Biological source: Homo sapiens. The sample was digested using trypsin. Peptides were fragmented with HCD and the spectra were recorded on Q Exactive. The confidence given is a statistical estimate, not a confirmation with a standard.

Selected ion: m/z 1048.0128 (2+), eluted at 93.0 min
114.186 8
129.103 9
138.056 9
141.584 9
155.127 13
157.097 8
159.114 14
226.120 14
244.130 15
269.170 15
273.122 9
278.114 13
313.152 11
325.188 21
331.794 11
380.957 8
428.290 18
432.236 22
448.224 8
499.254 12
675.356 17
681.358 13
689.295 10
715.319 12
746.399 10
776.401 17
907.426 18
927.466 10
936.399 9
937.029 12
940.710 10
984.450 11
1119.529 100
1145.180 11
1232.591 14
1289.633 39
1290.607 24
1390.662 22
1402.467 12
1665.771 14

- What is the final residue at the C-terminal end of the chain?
  Lysine, symbol K.

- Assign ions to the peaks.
  y1 +K[Label:13C(6)15N(2)] = 155.127 | y2 +N = 269.170 | y3 +Y = 432.236 | y6 +GSV = 675.356 | y7 +T = 776.401 | y8 +M = 907.426 | y10 +PD = 1119.529 | y11 +L = 1232.591 | y12 +G = 1289.633 | y13 +T = 1390.662 | y16 +SST = 1665.771 | b2 +GV = 157.097 | b3 +S = 244.130 | b3-H2O = 226.120 | b4-H2O = 325.188 | b6-H2O = 499.254 | a2 = 129.103 | int(YN) = 278.114

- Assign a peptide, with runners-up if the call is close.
  GVSVSSSTTGLPDMTGSVYNK[Label:13C(6)15N(2)], confident, 99%

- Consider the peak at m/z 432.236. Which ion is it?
  It is y3 at m/z 432.236: the last 3 residues (YNK), charge 1+.

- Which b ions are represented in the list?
  b2 and b3.

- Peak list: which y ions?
  y1, y2, y3, y6, y7, y8, y10, y11, y12, y13 and y16.